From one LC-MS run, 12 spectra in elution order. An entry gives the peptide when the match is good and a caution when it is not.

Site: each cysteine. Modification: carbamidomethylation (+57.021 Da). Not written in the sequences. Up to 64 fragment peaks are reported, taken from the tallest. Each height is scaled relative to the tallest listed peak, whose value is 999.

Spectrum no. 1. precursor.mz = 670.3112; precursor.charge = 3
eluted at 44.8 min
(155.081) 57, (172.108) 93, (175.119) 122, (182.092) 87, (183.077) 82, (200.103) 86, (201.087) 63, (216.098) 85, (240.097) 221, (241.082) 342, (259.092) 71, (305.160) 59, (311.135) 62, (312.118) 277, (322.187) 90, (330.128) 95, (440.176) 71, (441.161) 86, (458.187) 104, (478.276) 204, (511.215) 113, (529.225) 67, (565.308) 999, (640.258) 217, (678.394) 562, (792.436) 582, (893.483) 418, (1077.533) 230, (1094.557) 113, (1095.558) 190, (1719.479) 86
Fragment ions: 175.119 = y1, 322.187 = y2, 478.276 = y3, 565.308 = y4, 678.394 = y5, 792.436 = y6, 893.483 = y7, 1094.557 = y9, 200.103 = b2, 458.187 = b4, 529.225 = b5, 305.160 = y2-NH3, 1077.533 = y9-NH3, 182.092 = b2-H2O, 183.077 = b2-NH3, 311.135 = b3-H2O, 312.118 = b3-NH3, 440.176 = b4-H2O, 441.161 = b4-NH3, 511.215 = b5-H2O, 640.258 = b6-H2O, 172.108 = a2, 201.087 = internal AE, 216.098 = internal QS, 241.082 = internal EE-H2O, 259.092 = internal EE, 330.128 = internal AEE
Suggested sequence: QAEEAEEQSNTNLSK[+27.9949]FR, probability 90%
Calculated mass: 2007.9134 Da
Order not shown by the fragments: Q1-A2, E6-Q8, S9-N10

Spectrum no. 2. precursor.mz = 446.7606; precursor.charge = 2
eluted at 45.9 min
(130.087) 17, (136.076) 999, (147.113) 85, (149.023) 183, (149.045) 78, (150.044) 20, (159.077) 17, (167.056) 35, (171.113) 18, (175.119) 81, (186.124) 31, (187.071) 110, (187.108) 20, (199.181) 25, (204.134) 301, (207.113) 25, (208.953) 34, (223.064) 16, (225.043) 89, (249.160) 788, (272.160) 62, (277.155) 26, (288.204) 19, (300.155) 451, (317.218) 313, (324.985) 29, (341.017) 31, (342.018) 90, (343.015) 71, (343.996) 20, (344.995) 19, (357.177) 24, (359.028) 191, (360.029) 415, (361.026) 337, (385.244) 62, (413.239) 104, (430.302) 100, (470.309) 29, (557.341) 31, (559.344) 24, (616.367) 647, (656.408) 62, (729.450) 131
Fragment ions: 147.113 = y1, 204.134 = y2, 317.218 = y3, 430.302 = y4, 559.344 = y5, 616.367 = y6, 729.450 = y7, 277.155 = b2, 130.087 = y1-NH3, 186.124 = y2-H2O, 187.108 = y2-NH3, 249.160 = a2, 159.077 = internal GE-CO, 171.113 = internal IG, 187.071 = internal GE, 300.155 = internal IGE, 413.239 = internal IGEI, 136.076 = imm Y
Suggested sequence: YIGEIIGK, probability 99%
Calculated mass: 891.5066 Da
Order not shown by the fragments: none

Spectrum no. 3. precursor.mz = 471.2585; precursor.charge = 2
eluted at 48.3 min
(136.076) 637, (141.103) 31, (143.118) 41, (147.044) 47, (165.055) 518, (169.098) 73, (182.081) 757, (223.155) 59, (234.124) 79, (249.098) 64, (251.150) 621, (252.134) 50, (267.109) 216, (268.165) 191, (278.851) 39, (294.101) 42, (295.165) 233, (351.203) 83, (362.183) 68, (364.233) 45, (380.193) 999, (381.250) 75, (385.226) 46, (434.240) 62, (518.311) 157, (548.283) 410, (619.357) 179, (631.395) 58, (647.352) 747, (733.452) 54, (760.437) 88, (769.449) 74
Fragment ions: 182.081 = y1, 295.165 = y2, 548.283 = b5, 647.352 = b6, 760.437 = b7, 619.357 = a6, 136.076 = imm Y
Suggested sequence: AKQGYVIY, probability 98%
Calculated mass: 940.5018 Da
Order not shown by the fragments: A1-Y5

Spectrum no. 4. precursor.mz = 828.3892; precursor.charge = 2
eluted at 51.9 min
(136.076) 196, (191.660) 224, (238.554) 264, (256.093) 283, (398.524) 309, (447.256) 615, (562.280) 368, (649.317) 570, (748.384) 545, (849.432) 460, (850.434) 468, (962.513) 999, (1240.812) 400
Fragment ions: 447.256 = y5, 562.280 = y6, 649.317 = y7, 748.384 = y8, 849.432 = y9, 962.513 = y10, 256.093 = b3-H2O, 136.076 = imm Y, 850.434 = y9 13C
Suggested sequence: DTGEYQLTVSN[+0.9840]AAGTK, probability 90%
Calculated mass: 1654.7686 Da
Order not shown by the fragments: D1-Q6, A12-K16

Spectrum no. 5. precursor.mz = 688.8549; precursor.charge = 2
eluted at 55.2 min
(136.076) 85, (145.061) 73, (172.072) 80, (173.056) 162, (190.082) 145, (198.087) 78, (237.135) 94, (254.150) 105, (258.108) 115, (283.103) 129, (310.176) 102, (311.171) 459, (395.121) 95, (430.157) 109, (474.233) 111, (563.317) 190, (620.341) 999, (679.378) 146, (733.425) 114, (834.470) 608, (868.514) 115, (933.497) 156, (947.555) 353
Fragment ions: 310.176 = y2, 563.317 = y4, 620.341 = y5, 733.425 = y6, 834.470 = y7, 947.555 = y8, 173.056 = b2, 430.157 = b4, 283.103 = b3-H2O, 145.061 = a2, 254.150 = internal PK[+27.9949], 258.108 = internal QE, 311.171 = internal GPK[+27.9949], 474.233 = internal GPK[+27.9949]Y, 136.076 = imm Y
Suggested sequence: DGQELTLGPK[+27.9949]YK, probability 90%
Calculated mass: 1375.6983 Da
Order not shown by the fragments: D1-G2, Q3-E4, P9-K10, Y11-K12

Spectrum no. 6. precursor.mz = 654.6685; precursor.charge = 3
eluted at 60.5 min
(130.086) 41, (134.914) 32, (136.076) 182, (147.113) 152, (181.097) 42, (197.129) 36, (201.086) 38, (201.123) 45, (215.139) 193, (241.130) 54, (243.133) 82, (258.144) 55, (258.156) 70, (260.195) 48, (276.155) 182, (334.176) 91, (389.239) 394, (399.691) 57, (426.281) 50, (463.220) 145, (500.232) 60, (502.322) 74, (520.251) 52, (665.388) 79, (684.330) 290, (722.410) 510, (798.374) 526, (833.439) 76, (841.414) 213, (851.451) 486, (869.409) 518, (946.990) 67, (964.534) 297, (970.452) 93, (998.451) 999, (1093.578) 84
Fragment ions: 147.113 = y1, 276.155 = y2, 389.239 = y3, 502.322 = y4, 665.388 = y5, 722.410 = y6, 851.451 = y7, 964.534 = y8, 1093.578 = y9, 258.156 = b2, 684.330 = b6, 798.374 = b8, 399.691 = b8^2+, 869.409 = b9, 998.451 = b10, 130.086 = y1-NH3, 258.144 = y2-H2O, 833.439 = y7-H2O, 241.130 = b2-NH3, 841.414 = a9, 970.452 = a10, 197.129 = internal PV, 201.086 = internal AE, 215.139 = internal EI-CO, 243.133 = internal EI, 334.176 = internal GYI, 463.220 = internal IEGY, 136.076 = imm Y
Suggested sequence: TRPVDDGGAEIEGYILEK, probability 99%
Calculated mass: 1960.9742 Da
Order not shown by the fragments: T1-R2, P3-D6

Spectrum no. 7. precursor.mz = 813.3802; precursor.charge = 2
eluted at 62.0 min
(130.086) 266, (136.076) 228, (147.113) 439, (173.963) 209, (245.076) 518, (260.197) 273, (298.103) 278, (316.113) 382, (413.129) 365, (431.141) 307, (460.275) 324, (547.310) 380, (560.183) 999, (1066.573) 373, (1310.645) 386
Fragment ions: 147.113 = y1, 260.197 = y2, 460.275 = y4, 547.310 = y5, 1066.573 = y9, 1310.645 = y11, 316.113 = b3, 431.141 = b4, 560.183 = b5, 130.086 = y1-NH3, 298.103 = b3-H2O, 413.129 = b4-H2O, 245.076 = internal ED, 136.076 = imm Y
Suggested sequence: [+27.9949]-GTEDELDKYSEALK, probability 90%
Calculated mass: 1624.7468 Da
Order not shown by the fragments: G1-E3, L6-Y9, E11-A12

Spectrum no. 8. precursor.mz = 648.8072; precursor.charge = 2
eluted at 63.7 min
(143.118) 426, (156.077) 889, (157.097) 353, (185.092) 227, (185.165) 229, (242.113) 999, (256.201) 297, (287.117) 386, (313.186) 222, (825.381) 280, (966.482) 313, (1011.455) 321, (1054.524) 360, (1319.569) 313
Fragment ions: 156.077 = y1, 287.117 = y2, 185.092 = b2, 242.113 = b3, 157.097 = a2
Suggested sequence: SPGVMDNPLVMH, probability 90%
Calculated mass: 1295.6002 Da
Order not shown by the fragments: S1-P2, V4-V10

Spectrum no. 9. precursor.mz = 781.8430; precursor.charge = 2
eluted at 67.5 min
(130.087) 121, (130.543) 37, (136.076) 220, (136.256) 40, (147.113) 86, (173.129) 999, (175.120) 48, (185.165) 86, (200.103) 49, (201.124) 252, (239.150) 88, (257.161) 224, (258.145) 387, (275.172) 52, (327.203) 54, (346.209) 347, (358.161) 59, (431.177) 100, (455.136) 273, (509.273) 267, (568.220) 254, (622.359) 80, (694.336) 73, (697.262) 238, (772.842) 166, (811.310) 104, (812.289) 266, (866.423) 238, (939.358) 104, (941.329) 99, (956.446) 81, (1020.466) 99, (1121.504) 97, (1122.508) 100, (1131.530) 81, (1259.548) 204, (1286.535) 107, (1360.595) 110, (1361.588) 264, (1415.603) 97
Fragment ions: 147.113 = y1, 275.172 = y2, 346.209 = y3, 509.273 = y4, 622.359 = y5, 866.423 = y7, 201.124 = b2, 455.136 = b4, 568.220 = b5, 697.262 = b6, 812.289 = b7, 941.329 = b8, 130.087 = y1-NH3, 257.161 = y2-H2O, 258.145 = y2-NH3, 173.129 = a2, 772.842 = p-H2O^2+, 200.103 = internal AQ, 358.161 = internal DLE, 136.076 = imm Y
Suggested sequence: SIDDLEDELYAQK, carrying an aluminium ion in place of three protons (+23.958 Da) at an undetermined site, probability 90%

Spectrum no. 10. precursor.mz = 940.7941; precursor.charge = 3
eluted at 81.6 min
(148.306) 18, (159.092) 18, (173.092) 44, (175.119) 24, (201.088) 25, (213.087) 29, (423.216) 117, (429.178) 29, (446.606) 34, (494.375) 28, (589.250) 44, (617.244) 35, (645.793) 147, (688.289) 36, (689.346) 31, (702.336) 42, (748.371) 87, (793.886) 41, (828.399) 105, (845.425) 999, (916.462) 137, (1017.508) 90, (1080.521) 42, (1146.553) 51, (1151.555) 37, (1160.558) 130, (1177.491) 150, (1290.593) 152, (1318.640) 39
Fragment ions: 175.119 = y1, 748.371 = y6, 845.425 = y7, 423.216 = y7^2+, 916.462 = y8, 1017.508 = y9, 1146.553 = y10, 1318.640 = y12, 173.092 = b2, 688.289 = b8, 1177.491 = b13, 828.399 = y7-NH3, 201.088 = internal AE
Suggested sequence: ATN[+0.9840]GSGQATSTAELLVTAETAPPNFSQR, probability 80%

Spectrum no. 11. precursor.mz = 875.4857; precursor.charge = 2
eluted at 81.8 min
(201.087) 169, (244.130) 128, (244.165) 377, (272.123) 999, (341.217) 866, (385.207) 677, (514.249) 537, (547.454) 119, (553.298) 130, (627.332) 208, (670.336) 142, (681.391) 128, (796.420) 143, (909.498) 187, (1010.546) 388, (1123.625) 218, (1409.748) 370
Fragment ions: 244.165 = y2, 341.217 = y3, 553.298 = y5, 681.391 = y6, 796.420 = y7, 909.498 = y8, 1010.546 = y9, 1123.625 = y10, 201.087 = b2, 272.123 = b3, 385.207 = b4, 514.249 = b5, 627.332 = b6, 1409.748 = b13, 244.130 = a3
Suggested sequence: [+27.9949]-TAAIEIITLDKPDPPK, probability 90%
Calculated mass: 1748.9560 Da
Order not shown by the fragments: T1-A2, P12-D13, P15-K16

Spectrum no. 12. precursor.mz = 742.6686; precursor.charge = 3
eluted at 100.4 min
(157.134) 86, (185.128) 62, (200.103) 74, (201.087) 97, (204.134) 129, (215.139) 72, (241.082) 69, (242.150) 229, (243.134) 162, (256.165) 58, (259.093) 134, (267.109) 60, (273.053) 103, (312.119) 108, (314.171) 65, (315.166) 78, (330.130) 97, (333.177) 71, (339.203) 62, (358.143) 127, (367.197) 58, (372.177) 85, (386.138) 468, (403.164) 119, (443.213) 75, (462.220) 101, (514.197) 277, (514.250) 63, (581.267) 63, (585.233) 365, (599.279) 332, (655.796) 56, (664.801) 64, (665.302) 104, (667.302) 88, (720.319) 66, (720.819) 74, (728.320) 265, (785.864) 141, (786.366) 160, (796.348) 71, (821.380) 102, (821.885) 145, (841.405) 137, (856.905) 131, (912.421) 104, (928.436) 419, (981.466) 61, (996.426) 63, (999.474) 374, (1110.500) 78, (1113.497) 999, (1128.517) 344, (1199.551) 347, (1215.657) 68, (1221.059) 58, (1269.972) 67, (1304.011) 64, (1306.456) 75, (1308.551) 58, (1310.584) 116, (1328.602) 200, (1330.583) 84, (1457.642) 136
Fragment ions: 204.134 = y2, 333.177 = y3, 462.220 = y4, 599.279 = y5, 728.320 = y6, 841.405 = y7, 928.436 = y8, 999.474 = y9, 1128.517 = y10, 1199.551 = y11, 1328.602 = y12, 664.801 = y12^2+, 1457.642 = y13, 785.864 = y14^2+, 821.380 = y15^2+, 856.905 = y16^2+, 912.421 = y17^2+, 403.164 = b3, 514.197 = b4, 585.233 = b5, 315.166 = y3-H2O, 581.267 = y5-H2O, 981.466 = y9-H2O, 1110.500 = y10-H2O, 1310.584 = y12-H2O, 655.796 = y12-H2O^2+, 720.319 = y13-H2O^2+, 1113.497 = p^2+, 157.134 = internal AL-CO, 185.128 = internal AL, 201.087 = internal EA, 215.139 = internal EL-CO, 241.082 = internal EE-H2O, 243.134 = internal EL, 256.165 = internal AAL, 259.093 = internal EE, 267.109 = internal EH, 312.119 = internal EEA-H2O, 314.171 = internal ALE, 330.130 = internal EEA, 367.197 = internal LQ[-17.0265]AA, 372.177 = internal LEE, 443.213 = internal ALEE, 665.302 = y12^2+ 13C, 720.819 = y13-H2O^2+ 13C, 786.366 = y14^2+ 13C, 821.885 = y15^2+ 13C
Suggested sequence: CELQ[-17.0265]AALEEAEASLEHEEGK, probability 35% / CEIQ[-17.0265]AALEEAEASLEHEEGK, probability 35%
The I/L forms fit the peaks equally well.

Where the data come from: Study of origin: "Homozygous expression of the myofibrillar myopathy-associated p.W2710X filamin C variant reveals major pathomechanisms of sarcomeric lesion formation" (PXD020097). Sample from Mus musculus. Proteins were subjected to digestion with trypsin. The measurements were made on Q Exactive.